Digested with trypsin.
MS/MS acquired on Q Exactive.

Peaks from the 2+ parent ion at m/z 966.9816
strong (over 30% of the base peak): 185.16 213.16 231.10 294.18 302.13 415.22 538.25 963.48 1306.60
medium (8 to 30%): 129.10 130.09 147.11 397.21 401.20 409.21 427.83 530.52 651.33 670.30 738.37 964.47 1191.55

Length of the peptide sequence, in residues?
17 amino acid residues.

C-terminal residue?
K (lysine).

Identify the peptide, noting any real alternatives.
- LVTEALDNNPQSIEDFK	99%

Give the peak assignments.
302.13: TEA internal
963.48: y8
213.16: b2
185.16: a2
294.18: y2
231.10: TE internal
538.25: y4
1306.60: y11
415.22: TEAL internal
147.11: y1
738.37: y6
130.09: y1-NH3
651.33: y5
1191.55: y10
401.20: VTEA internal
670.30: PQSIED internal
129.10: y1-H2O
409.21: y3

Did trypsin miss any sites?
It has none.